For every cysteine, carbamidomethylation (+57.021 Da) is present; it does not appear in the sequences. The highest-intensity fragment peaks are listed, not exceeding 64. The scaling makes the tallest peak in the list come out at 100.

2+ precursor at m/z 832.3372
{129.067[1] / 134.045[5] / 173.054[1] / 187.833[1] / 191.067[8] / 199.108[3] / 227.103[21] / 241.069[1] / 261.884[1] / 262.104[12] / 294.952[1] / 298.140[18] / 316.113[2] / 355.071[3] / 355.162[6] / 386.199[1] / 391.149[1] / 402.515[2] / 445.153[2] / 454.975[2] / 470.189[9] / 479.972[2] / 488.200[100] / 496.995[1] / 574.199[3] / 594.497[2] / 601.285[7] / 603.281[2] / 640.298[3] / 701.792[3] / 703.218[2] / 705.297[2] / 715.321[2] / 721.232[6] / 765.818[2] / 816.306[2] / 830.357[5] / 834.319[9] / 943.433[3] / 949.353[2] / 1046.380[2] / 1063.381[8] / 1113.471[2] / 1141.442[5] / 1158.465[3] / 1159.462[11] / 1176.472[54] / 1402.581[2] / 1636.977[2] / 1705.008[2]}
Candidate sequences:
1. ADEEEM[Oxidation]LDNLPEAGD, probability 0.99
Mods: oxidation on M6; Precursor mass error: +1.9 ppm; Taxon: Homo sapiens; Precursor neutral mass: 1662.660 Da; Order not shown by the fragments: A1-E3
Annotated peaks:
{129.067[1] <int AG> / 134.045[5] <y(1)> / 173.054[1] <y(2)-18> / 187.833[1] <?> / 191.067[8] <y(2)> / 199.108[3] <int PE-28> / 227.103[21] <int PE> / 241.069[1] <?> / 261.884[1] <?> / 262.104[12] <y(3)> / 294.952[1] <?> / 298.140[18] <int PEA> / 316.113[2] <b(3)> / 355.071[3] <?> / 355.162[6] <int PEAG> / 386.199[1] <?> / 391.149[1] <y(4)> / 402.515[2] <?> / 445.153[2] <b(4)> / 454.975[2] <?> / 470.189[9] <y(5)-18> / 479.972[2] <?> / 488.200[100] <y(5)> / 496.995[1] <?> / 574.199[3] <b(5)> / 594.497[2] <?> / 601.285[7] <y(6)> / 603.281[2] <?> / 640.298[3] <?> / 701.792[3] <?> / 703.218[2] <b(6)-18> / 705.297[2] <?> / 715.321[2] <y(7)> / 721.232[6] <b(6)> / 765.818[2] <?> / 816.306[2] <b(7)-18> / 830.357[5] <y(8)> / 834.319[9] <b(7)> / 943.433[3] <y(9)> / 949.353[2] <b(8)> / 1046.380[2] <b(9)-17> / 1063.381[8] <b(9)> / 1113.471[2] <?> / 1141.442[5] <?> / 1158.465[3] <b(10)-18> / 1159.462[11] <b(10)-17> / 1176.472[54] <b(10)> / 1402.581[2] <b(12)> / 1636.977[2] <?> / 1705.008[2] <?>}

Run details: The origin of the sample is Homo sapiens. Fragmentation method: HCD.